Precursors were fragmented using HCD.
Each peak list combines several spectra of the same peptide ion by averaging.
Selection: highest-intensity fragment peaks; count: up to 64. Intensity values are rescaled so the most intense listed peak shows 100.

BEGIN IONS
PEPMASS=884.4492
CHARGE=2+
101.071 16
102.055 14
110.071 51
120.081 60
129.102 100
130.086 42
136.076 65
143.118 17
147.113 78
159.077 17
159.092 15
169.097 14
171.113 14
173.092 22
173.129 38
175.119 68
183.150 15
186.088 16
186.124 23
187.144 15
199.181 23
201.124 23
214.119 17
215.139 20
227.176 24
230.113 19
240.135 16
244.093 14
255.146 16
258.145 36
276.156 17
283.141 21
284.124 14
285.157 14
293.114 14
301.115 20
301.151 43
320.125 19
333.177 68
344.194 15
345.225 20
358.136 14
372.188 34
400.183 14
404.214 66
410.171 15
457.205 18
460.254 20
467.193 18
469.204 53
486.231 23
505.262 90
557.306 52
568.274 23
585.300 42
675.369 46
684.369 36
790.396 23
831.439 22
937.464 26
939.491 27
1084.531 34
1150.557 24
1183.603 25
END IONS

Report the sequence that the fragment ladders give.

At charge 2+, a precursor m/z of 884.4492 gives a neutral mass of 1766.884 Da.

The y ions, taken from the C-terminus, build up from water plus a proton (19.018):
y1 147.113: +128.095 = K
y2 276.156: +129.043 = E
y3 333.177: +57.021 = G
y4 404.214: +71.037 = A
y5 505.262: +101.048 = T
y7 675.369: +170.107 = perhaps A + V, or G + L/I (order unknown)
y8 790.396: +115.027 = D
y9 937.464: +147.068 = F
y10 1084.531: +147.067 = F
y11 1183.603: +99.072 = V
Whole peptide (MH+) minus the last y ion: 584.29 = a gap (residues unknown)

b series read N-terminus first; origin at a proton (1.007):
b2 186.124: +185.117 = perhaps G + K (order unknown)
b3 301.151: +115.027 = a mass that would fit D
b4 372.188: +71.037 = A
b5 486.231: +114.043 = N
b6 585.300: +99.069 = V
b7 684.369: +99.069 = V
b8 831.439: +147.070 = F
b 1150.557: +319.118 = a gap (residues unknown)

The complement of y 675.369 lies 57.03 from b 1150.557: G
The complement of y 505.262 lies 113.08 from b 1150.557: L/I

Result: <gap 185.117><gap 115.027>ANVVFFDGLTAGEK, incomplete where a mass is shown. Any L could be I.

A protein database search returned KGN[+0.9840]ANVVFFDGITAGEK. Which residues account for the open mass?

185.117 = KG (calculated 185.116)
115.027 = N[+0.9840] (calculated 115.027)
The whole peptide comes to 1766.884 Da, against 1766.884 measured.

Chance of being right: 98%
Ions assigned: 102.055 (immonium E), 120.081 (immonium F), 129.102 (y1-H2O), 130.086 (y1-NH3), 143.118 (int. GI-CO), 147.113 (y1), 169.097 (b2-NH3), 171.113 (int. GI), 173.092 (int. TA), 186.088 (int. AN), 186.124 (b2), 187.144 (int. IT-CO), 214.119 (int. NV), 215.139 (int. IT), 230.113 (int. TAG), 244.093 (int. GN[+0.9840]A), 258.145 (y2-H2O), 276.156 (y2), 283.141 (b3-H2O), 284.124 (b3-NH3), 285.157 (int. ANV), 301.115 (int. N[+0.9840]AN), 301.151 (b3), 320.125 (int. FDG), 333.177 (y3), 344.194 (a4), 358.136 (int. GN[+0.9840]AN), 372.188 (b4), 400.183 (int. N[+0.9840]ANV), 404.214 (y4), 410.171 (int. FFD), 460.254 (int. NVVF), 467.193 (int. FFDG), 469.204 (b5-NH3), 486.231 (b5), 505.262 (y5), 557.306 (a6), 568.274 (b6-NH3), 585.300 (b6), 675.369 (y7), 684.369 (b7), 790.396 (y8), 831.439 (b8), 937.464 (y9), 1084.531 (y10), 1150.557 (b11), 1183.603 (y11)